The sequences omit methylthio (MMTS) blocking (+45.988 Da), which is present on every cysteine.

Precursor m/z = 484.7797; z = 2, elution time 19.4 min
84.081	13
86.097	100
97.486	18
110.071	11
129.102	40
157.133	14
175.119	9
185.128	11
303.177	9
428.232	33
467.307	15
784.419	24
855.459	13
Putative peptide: IADKIHGSK
How sure: probable, 90%
Mods: none | Theoretical neutral mass: 967.5451 Da | Backbone bonds with an ion: 3 of 8 | From protein: Bud site selection protein 4 (BUD4, P47136) | Position in protein: 1243-1251 | Taxon: Saccharomyces cerevisiae
Peak assignments:
84.081	13 <imm K-NH3>
86.097	100 <imm L/I>
97.486	18 <?>
110.071	11 <imm H>
129.102	40 <y1-H2O>
157.133	14 <a2>
175.119	9 <?>
185.128	11 <b2>
303.177	9 <?>
428.232	33 <y4>
467.307	15 <?>
784.419	24 <y7>
855.459	13 <y8>

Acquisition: Taxon: Saccharomyces cerevisiae. Conditions of this sample: material: whole cell lysate, affinity pulldown eluate; medium: YPD; time: mid-exponential phase. Cleaved with trypsin. Instrument for these spectra: Q Exactive.